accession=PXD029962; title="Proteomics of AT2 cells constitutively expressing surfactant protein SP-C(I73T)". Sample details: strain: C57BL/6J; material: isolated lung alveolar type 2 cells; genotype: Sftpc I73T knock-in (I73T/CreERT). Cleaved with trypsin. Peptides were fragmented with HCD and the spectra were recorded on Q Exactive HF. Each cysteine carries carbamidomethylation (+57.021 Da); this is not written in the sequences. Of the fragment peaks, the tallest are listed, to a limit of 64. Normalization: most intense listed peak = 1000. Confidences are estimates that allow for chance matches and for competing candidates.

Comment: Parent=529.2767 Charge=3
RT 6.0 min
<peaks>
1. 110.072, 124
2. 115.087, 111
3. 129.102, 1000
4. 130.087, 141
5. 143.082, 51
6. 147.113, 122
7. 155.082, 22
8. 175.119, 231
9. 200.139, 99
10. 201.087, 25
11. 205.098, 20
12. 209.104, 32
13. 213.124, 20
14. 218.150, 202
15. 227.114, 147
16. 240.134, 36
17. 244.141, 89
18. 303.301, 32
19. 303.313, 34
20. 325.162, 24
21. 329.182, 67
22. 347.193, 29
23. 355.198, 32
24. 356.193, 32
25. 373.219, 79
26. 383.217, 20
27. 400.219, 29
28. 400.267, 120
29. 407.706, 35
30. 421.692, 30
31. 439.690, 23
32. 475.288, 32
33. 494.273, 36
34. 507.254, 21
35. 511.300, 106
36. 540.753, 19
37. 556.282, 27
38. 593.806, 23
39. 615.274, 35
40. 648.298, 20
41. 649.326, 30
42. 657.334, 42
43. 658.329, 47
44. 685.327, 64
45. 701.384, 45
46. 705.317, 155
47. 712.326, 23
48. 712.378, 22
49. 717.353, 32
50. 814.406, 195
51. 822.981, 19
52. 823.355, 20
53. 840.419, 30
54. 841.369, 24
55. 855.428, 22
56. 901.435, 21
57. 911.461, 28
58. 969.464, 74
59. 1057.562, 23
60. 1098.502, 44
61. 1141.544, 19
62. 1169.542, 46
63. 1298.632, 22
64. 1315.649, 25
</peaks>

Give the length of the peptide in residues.
A total of 14 residues.

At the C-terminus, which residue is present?
K, lysine.

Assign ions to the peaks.
147.113 -> y1 +K, 218.150 -> y2 +A, 347.193 -> y3 +E, 475.288 -> y4 +K, 701.384 -> y6 +PE, 1057.562 -> y9 +AER, 593.806 -> y10^2 +E, 1315.649 -> y11 +E, 658.329 -> y11^2, 143.082 -> b2 +AA, 400.219 -> b4 +KE, 129.102 -> y1-H2O, 130.087 -> y1-NH3, 200.139 -> y2-H2O, 329.182 -> y3-H2O, 1298.632 -> y11-NH3, 649.326 -> y11-H2O^2, 115.087 -> a2, 355.198 -> internal PEK, 511.300 -> internal RPEK

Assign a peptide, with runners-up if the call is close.
AAKEEAERPEKEAK, probability 90%